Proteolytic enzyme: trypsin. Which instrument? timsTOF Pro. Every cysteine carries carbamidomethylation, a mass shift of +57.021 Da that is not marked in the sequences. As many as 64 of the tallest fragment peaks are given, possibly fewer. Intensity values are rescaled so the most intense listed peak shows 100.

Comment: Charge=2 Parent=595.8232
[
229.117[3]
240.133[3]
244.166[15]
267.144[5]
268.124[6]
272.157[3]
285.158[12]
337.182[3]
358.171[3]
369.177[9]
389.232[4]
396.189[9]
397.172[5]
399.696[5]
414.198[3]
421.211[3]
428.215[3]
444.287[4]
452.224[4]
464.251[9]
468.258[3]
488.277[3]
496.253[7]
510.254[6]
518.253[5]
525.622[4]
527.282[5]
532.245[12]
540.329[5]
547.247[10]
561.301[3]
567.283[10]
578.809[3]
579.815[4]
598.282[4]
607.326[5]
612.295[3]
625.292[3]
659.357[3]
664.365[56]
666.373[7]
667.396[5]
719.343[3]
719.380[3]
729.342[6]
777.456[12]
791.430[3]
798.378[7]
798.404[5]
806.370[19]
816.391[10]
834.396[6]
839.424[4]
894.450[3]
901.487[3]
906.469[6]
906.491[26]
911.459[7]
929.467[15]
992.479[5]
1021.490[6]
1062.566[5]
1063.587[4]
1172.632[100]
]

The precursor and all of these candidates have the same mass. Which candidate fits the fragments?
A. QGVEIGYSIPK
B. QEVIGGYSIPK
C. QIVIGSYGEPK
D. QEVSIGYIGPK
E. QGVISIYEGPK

QGVEIGYSIPK, choice A. Matched b and y ions by option: 11 for A, 6 for B, 3 for C, 2 for D and 4 for E.

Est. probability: 99%
Matched peaks: 244.166 y2, 267.144 b3-H2O, 285.158 b3, 389.232 y7++, 396.189 b4-H2O, 397.172 b4-NH3, 414.198 b4, 421.211 IGYS internal, 444.287 y4, 510.254 b5-NH3, 527.282 b5, 567.283 b6-NH3, 664.365 y6, 777.456 y7, 816.391 b8-H2O, 834.396 b8, 906.491 y8, 929.467 b9-H2O, 1062.566 y10